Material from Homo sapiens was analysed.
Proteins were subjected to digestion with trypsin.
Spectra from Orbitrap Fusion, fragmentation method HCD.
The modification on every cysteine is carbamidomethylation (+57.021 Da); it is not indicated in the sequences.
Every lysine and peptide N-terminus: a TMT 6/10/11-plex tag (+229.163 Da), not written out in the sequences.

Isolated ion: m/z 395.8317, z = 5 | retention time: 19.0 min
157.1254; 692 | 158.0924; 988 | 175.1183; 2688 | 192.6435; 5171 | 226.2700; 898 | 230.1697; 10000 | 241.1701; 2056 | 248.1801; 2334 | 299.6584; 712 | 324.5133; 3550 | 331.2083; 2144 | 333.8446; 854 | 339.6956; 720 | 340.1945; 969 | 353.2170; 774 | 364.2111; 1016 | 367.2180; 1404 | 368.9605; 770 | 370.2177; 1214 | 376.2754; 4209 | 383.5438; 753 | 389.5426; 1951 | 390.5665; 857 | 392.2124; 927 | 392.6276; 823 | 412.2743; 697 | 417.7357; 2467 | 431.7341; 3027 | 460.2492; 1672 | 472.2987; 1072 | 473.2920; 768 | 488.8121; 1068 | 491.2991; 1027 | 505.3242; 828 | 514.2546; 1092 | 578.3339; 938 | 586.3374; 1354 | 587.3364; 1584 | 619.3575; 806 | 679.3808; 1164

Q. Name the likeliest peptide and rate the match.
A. ARFEEHKNEK
Estimated probability: 0.99

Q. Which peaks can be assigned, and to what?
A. 230.1697 intact tag, 376.2754 y1, 431.7341 b5 2+, 488.8121 y4 2+, 333.8446 b6 3+, 619.3575 y3

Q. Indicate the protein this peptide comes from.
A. NADH dehydrogenase [ubiquinone] 1 beta subcomplex subunit 9 (NDUFB9, Q9Y6M9), residues 46 to 55.